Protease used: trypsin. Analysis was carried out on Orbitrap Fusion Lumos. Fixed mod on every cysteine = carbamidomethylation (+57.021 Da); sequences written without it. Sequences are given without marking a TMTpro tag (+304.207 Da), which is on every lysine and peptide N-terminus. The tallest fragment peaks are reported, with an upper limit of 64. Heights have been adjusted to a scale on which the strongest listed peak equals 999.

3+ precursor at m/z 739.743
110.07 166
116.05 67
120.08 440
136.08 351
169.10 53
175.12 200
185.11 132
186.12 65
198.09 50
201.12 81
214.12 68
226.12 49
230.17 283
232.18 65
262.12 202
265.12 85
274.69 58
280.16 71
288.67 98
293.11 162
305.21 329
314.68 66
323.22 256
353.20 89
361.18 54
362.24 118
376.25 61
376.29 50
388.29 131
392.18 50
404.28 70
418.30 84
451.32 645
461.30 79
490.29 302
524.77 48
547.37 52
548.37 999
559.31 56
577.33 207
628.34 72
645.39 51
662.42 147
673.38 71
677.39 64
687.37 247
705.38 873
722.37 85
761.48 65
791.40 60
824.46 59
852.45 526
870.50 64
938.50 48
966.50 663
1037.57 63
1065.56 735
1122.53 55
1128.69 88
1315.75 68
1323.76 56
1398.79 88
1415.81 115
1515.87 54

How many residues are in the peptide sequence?
Residues: 14.

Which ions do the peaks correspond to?
| m/z | ion |
|---|---|
| 451.32 | y1 +K |
| 548.37 | y2 +P |
| 274.69 | y2 2+ |
| 662.42 | y3 +N |
| 761.48 | y4 +V |
| 362.24 | b1 +G |
| 490.29 | b2 +Q |
| 577.33 | b3 +S |
| 705.38 | b4 +Q |
| 852.45 | b5 +F |
| 966.50 | b6 +N |
| 1065.56 | b7 +V |
| 645.39 | y3-NH3 |
| 559.31 | b3-H2O |
| 687.37 | b4-H2O |
| 677.39 | a4 |
| 824.46 | a5 |
| 938.50 | a6 |
| 1037.57 | a7 |
| 186.12 | internal NV-CO |
| 214.12 | internal NV |
| 262.12 | internal FN |
| 265.12 | internal YE-CO |
| 293.11 | internal YE |
| 361.18 | internal FNV |
| 392.18 | internal VYE |
| 120.08 | F immonium |
| 136.08 | Y immonium |
| 305.21 | cleaved tag |

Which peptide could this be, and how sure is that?
GQSQFNVYEVVNPK
Estimated probability: 99%

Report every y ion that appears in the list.
y1, y2, y3 and y4.

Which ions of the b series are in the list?
b1, b2, b3, b4, b5, b6 and b7.